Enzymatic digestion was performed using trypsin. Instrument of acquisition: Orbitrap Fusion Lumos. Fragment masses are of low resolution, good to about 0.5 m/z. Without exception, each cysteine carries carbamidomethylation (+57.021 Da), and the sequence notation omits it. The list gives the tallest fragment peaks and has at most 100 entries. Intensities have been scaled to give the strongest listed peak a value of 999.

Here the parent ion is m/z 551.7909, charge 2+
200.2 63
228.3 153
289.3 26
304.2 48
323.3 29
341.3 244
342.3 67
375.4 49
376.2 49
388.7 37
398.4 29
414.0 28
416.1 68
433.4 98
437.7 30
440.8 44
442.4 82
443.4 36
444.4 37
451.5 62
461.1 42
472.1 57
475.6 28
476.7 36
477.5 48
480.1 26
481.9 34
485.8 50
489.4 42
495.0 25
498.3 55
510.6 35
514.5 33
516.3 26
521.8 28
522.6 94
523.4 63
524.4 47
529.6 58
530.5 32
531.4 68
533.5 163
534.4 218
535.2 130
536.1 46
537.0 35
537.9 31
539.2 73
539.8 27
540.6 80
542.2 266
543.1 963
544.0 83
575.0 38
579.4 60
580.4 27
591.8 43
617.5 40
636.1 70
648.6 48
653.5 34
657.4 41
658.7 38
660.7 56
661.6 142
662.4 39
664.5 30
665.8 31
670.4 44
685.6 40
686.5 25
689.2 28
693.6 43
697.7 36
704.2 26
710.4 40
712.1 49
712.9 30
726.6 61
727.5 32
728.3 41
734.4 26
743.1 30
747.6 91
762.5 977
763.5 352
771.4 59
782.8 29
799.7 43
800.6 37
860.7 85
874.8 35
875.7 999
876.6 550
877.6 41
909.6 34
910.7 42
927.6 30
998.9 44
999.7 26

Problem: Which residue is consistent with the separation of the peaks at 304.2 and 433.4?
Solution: Here the gap is 129.2, a match for glutamate (E) with its residue mass of 129.0.

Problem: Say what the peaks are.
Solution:
m/z 304.2: y2 +ER
m/z 433.4: y3 +E
m/z 661.6: y5 +DL
m/z 762.5: y6 +T
m/z 875.7: y7 +L
m/z 228.3: b2 +NL
m/z 341.3: b3 +L
m/z 442.4: b4 +T
m/z 323.3: b3-H2O
m/z 653.5: b6-NH3
m/z 910.7: b8-H2O
m/z 543.1: p-H2O++
m/z 662.4: y5 isotope
m/z 763.5: y6 isotope
m/z 876.6: y7 isotope

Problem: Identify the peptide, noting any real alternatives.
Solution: NLLTDLEER (very strong)